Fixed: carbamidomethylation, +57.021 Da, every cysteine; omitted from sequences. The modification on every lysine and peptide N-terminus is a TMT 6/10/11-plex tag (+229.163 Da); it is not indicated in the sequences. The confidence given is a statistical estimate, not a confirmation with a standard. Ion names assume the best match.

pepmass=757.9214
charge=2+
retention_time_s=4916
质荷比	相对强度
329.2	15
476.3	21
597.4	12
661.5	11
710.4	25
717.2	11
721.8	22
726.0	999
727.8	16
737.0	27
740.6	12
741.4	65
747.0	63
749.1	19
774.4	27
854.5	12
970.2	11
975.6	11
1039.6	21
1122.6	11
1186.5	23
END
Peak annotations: y4 (476.3), y7 +PPA (741.4), y11 (1186.5), b1 +V (329.2), b5 (774.4), b8 +PPA (1039.6)
Candidate sequences:
1. VGQM[+15.9949]LPPAPGFR (probable, 90%)
Modifications: oxidation on M4 | Monoisotopic mass: 1513.8278 Da | Matched intensity: 12% | Cleavages seen: 3 of 11 | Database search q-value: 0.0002 | Source protein: Protein PAT1 homolog 1 (PATL1, Q86TB9) | Protein positions: 305-316 | Protein's organism: Homo sapiens | Measured neutral mass: 1513.828 Da

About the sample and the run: Material from Homo sapiens was analysed. The proteins underwent trypsin digestion. The peptide ions were fragmented by CID; the mass spectrometer was Orbitrap Fusion Lumos. Fragments were measured at unit resolution, so match them within 0.5 m/z.